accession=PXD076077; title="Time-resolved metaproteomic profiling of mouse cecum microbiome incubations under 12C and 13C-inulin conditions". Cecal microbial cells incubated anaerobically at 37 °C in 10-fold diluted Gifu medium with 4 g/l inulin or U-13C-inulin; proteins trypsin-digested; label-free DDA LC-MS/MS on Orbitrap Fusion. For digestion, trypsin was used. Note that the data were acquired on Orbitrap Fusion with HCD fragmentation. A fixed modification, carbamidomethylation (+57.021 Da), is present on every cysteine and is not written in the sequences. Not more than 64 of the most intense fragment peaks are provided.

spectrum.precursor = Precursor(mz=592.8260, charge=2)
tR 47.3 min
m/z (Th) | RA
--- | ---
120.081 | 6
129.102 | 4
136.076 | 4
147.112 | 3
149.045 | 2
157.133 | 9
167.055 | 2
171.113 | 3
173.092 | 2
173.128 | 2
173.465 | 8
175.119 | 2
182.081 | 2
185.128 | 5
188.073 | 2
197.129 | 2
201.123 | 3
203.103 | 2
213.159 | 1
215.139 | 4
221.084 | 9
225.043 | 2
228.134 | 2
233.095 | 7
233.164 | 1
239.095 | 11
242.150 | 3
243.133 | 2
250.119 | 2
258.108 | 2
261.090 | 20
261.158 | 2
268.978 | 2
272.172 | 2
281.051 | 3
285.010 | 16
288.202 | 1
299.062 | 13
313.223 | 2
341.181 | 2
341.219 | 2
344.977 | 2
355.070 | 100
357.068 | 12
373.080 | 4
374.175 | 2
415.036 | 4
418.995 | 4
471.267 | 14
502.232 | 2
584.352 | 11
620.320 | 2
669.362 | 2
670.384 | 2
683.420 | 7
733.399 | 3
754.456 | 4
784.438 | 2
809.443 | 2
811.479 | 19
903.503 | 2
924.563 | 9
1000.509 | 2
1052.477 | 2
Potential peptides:
1) MEIGAVVAAAPR - confident
PTMs: none | Molecular formula: C51H89N15O15S | Error: -0.7 ppm | Explained intensity: 24% | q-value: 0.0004 | Neutral mass: 1183.637 Da
Assigned peaks: y1 (175.119), y2 (272.172), y6 (584.352), y7 (683.420), y8 (754.456), y9 (811.479), y10 (924.563), b2 (261.090), b3 (374.175), b5 (502.232), a2 (233.095), int(GAV) (228.134), int(IGA) (242.150), int(IGAV) (341.219)